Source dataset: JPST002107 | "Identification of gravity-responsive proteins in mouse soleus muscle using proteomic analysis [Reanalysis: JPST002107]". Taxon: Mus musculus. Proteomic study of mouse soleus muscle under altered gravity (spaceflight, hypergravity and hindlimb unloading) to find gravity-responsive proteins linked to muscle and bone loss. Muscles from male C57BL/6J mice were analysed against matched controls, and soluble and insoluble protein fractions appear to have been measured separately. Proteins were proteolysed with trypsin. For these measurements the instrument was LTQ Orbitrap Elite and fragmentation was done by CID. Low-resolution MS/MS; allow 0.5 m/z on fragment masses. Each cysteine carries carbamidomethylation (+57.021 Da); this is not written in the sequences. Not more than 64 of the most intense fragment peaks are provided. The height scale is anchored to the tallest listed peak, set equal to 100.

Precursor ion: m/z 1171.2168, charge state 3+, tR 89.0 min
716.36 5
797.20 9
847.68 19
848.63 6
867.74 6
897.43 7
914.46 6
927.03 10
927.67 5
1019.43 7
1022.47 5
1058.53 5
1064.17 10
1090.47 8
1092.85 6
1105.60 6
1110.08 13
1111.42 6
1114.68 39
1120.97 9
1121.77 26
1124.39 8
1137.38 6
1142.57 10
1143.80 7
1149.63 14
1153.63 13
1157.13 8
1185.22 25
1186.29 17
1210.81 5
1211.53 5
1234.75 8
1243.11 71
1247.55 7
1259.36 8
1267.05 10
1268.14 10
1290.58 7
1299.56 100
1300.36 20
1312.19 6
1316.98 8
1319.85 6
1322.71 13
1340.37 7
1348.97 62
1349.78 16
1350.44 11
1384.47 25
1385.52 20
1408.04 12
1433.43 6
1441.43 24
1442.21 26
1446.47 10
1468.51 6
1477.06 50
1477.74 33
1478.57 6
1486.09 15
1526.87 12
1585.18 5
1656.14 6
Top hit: no confident match
Neutral mass: 3510.629 Da